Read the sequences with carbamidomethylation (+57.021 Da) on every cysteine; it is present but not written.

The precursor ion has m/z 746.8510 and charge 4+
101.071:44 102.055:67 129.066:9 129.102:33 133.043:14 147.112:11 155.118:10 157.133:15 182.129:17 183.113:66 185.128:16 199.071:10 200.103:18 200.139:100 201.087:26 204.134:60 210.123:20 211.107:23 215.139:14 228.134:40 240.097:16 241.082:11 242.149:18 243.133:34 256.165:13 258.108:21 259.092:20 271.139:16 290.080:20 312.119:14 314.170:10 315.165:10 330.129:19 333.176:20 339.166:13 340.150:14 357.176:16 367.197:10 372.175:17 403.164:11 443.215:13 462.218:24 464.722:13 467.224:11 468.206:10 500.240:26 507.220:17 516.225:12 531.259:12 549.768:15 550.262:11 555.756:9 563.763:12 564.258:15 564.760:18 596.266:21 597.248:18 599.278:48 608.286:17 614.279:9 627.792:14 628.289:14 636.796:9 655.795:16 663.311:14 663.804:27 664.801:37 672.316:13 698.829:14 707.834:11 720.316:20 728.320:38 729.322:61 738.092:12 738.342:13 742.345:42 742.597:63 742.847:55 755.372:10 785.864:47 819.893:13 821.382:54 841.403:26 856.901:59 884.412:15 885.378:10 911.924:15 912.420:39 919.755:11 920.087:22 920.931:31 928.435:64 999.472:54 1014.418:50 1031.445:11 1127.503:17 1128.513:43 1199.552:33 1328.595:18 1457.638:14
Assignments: 147.112: y1, 204.134: y2, 333.176: y3, 462.218: y4, 599.278: y5, 728.320: y6, 841.403: y7, 928.435: y8, 464.722: y8^2+, 999.472: y9, 500.240: y9^2+, 1128.513: y10, 564.760: y10^2+, 1199.552: y11, 1328.595: y12, 664.801: y12^2+, 1457.638: y13, 729.322: y13^2+, 785.864: y14^2+, 821.382: y15^2+, 856.901: y16^2+, 920.931: y17^2+, 919.755: y24^3+, 228.134: b2, 357.176: b3, 614.279: b5, 1031.445: b8, 516.225: b8^2+, 636.796: b10^2+, 672.316: b11^2+, 707.834: b12^2+, 129.102: y1-H2O, 315.165: y3-H2O, 555.756: y10-H2O^2+, 655.795: y12-H2O^2+, 720.316: y13-H2O^2+, 911.924: y17-H2O^2+, 912.420: y17-NH3^2+, 210.123: b2-H2O, 211.107: b2-NH3, 339.166: b3-H2O, 340.150: b3-NH3, 467.224: b4-H2O, 468.206: b4-NH3, 596.266: b5-H2O, 597.248: b5-NH3, 885.378: b7-NH3, 1014.418: b8-NH3, 507.220: b8-H2O^2+, 1127.503: b9-NH3, 563.763: b9-H2O^2+, 564.258: b9-NH3^2+, 627.792: b10-H2O^2+, 628.289: b10-NH3^2+, 663.311: b11-H2O^2+, 663.804: b11-NH3^2+, 698.829: b12-H2O^2+, 755.372: b13-H2O^2+, 819.893: b14-H2O^2+, 884.412: b15-H2O^2+, 101.071: a1, 200.139: a2, 742.345: p-H2O^4+, 742.597: p-NH3^4+, 157.133: int(AL-CO), 185.128: int(AL), 200.103: int(QA), 201.087: int(EA), 215.139: int(EL-CO), 240.097: int(EQ-H2O), 241.082: int(EE-H2O), 242.149: int(LQ), 243.133: int(EL), 256.165: int(AAL), 258.108: int(EQ), 259.092: int(EE), 271.139: int(QAA), 290.080: int(CE), 312.119: int(EEA-H2O), 314.170: int(ALE), 330.129: int(EEA), 372.175: int(LEE), 403.164: int(CEL), 443.215: int(ALEE), 531.259: int(KCEL), 102.055: Imm-E, 133.043: Imm-C(cam), 742.847: p-NH3^4+ isotope, 920.087: y24^3+ isotope
Candidate sequences: {"QVEQEKCELQAALEEAEASLEHEEGK": "50%", "QVEQEKCEIQAALEEAEASLEHEEGK": "50%"}
These differ only by I and L, which have the same mass.
Measured neutral mass: 2983.375 Da

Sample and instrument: The origin of the sample is Homo sapiens. Recorded for this sample: method: strong cation exchange fractionation; extract: strong cation exchange peptide fraction; fraction: SCX fraction 5. enzyme=trypsin. Fragmentation: HCD.